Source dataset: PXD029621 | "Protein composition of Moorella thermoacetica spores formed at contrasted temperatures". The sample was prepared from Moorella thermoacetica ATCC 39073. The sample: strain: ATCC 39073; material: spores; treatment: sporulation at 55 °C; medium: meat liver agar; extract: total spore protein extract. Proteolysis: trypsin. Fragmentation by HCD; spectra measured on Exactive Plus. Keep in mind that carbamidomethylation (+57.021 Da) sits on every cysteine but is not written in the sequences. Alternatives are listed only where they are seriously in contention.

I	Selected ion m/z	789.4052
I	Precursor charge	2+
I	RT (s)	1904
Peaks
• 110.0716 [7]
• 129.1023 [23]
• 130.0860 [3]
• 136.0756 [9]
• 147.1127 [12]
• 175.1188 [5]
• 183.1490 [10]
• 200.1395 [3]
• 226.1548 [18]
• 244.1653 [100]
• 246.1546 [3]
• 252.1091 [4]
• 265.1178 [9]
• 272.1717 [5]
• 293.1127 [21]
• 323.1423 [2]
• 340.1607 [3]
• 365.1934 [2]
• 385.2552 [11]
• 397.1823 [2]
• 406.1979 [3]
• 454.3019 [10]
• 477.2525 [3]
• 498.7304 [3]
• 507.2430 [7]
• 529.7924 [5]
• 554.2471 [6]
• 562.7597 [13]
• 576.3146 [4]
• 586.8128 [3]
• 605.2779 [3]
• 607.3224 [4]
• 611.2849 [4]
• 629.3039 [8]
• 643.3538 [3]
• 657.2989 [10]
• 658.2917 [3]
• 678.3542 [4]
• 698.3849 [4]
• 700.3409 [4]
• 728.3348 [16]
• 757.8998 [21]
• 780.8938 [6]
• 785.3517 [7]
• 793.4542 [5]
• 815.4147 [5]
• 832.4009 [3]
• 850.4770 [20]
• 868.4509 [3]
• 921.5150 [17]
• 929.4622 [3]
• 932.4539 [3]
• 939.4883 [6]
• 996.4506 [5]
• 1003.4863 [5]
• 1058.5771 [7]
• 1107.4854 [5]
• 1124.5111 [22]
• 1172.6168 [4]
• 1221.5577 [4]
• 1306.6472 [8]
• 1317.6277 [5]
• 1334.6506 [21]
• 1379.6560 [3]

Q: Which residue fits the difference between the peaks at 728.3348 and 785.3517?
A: Peak-to-peak difference 57.0169; matches glycine (G), residue mass 57.0215.

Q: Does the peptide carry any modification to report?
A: No reportable modification.

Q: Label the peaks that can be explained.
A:
y1 147.1127
y2 244.1653
y4 454.3019
y7 793.4542
y8 850.4770
y9 921.5150
y10 1058.5771
y10^2 529.7924
y11 1172.6168
y11^2 586.8128
y12^2 643.3538
b2 293.1127
b3 406.1979
b5 657.2989
b6 728.3348
b7 785.3517
b9 996.4506
b9^2 498.7304
b10 1124.5111
b10^2 562.7597
b11 1221.5577
b11^2 611.2849
b12 1334.6506
y1-18 129.1023
y1-17 130.0860
y2-18 226.1548
b10-17 1107.4854
b10-17^2 554.2471
b12-17 1317.6277
a2 265.1178
a5 629.3039
a6 700.3409
a12 1306.6472
precursor-17^2 780.8938
int. NH 252.1091
int. PNQ 340.1607
int. INH 365.1934
int. GPNQ 397.1823
imm H 110.0716
imm Y 136.0756

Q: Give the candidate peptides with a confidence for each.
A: YEINHAGPNQPIPK
Confidence in the match: 99%

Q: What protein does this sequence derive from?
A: Carbon monoxide dehydrogenase/acetyl-CoA synthase subunit alpha (P27988), residues 540 to 553; the same sequence is also encoded elsewhere (other genes: 2).

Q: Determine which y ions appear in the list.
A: y1, y2, y4, y7, y8, y9, y10, y11 and y12.